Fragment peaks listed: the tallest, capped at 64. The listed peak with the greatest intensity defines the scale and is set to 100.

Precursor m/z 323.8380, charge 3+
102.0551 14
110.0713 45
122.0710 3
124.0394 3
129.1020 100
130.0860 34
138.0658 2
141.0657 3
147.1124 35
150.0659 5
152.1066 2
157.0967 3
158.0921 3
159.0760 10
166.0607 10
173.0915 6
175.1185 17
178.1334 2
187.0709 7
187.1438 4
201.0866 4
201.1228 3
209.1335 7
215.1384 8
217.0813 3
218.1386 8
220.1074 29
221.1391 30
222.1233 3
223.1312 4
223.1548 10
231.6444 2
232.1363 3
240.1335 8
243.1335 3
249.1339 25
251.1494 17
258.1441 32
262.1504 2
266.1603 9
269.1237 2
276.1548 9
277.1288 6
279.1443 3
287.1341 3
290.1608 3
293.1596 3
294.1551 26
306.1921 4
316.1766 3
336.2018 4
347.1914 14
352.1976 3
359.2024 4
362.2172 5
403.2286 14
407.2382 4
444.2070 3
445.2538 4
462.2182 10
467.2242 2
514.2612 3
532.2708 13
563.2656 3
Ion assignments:
- 147.1124: y1
- 276.1548: y2
- 347.1914: y3
- 462.2182: y4
- 563.2656: y5
- 157.0967: b1
- 294.1551: b2
- 407.2382: b3
- 130.0860: y1-NH3
- 258.1441: y2-H2O
- 444.2070: y4-H2O
- 129.1020: a1
- 266.1603: a2
- 159.0760: DA-CO internal
- 173.0915: AE-CO internal
- 187.0709: DA internal
- 187.1438: LT-CO internal
- 201.0866: AE internal
- 215.1384: LT internal
- 217.0813: TD internal
- 223.1548: HL-CO internal
- 251.1494: HL internal
- 352.1976: HLT internal
- 467.2242: HLTD internal
- 102.0551: imm(E)
- 110.0713: imm(H)
Top hit: [Carbamidomethyl]-VHLTDAEK
Reliability: 75%
Lower-ranked matches: VH[Carbamidomethyl]LTDAEK 10%
These differ only in where the modification sits.
Neutral mass: 968.492 Da

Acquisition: Species sampled: Rattus norvegicus. Recorded for this sample: method: nanoLC-MS/MS, data-dependent acquisition, label-free. Protein cleavage by trypsin.